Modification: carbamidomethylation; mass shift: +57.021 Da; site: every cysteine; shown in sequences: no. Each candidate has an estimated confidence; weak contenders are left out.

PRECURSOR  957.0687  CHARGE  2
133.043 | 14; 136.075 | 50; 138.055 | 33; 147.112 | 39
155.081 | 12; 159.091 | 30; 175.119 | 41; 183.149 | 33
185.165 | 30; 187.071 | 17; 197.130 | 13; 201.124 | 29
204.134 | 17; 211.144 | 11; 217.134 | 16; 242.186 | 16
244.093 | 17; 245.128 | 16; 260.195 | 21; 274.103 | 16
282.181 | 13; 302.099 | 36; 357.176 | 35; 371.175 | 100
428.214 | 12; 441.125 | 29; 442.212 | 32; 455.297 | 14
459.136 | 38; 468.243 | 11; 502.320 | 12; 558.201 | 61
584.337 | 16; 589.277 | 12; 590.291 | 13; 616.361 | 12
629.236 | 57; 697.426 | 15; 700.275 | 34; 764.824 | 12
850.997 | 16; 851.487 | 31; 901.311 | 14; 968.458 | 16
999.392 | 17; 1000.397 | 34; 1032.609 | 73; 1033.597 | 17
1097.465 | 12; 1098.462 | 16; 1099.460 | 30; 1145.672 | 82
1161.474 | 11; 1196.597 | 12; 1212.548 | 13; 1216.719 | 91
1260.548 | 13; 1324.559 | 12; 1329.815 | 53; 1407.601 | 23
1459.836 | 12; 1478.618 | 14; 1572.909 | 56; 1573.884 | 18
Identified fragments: 147.11 y1, 260.20 y2, 502.32 y4, 616.36 y5, 1032.61 y9, 1145.67 y10, 1216.72 y11, 1329.82 y12, 1572.91 y14, 851.00 y15 2+, 455.30 b4, 584.34 b5, 697.43 b6, 242.19 y2-H2O, 185.17 a2, 357.18 int(NEL), 428.21 int(NELA)
Ranking: {"VLKNELALTTTLNEILK": "secure, 99%"}
Molecular formula: C86H153N21O27
Calculated monoisotopic mass: 1912.1245 Da
Precursor error: -0.9 ppm
Share of listed intensity explained: 34%
Source protein: C1q domain-containing protein (DPMN_022546, A0A9D4SBT0)
Position in protein: 41-57

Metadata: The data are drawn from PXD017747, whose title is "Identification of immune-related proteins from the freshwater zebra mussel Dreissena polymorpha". Material from Dreissena polymorpha was analysed. Digestion: trypsin. The data come from Q Exactive HF.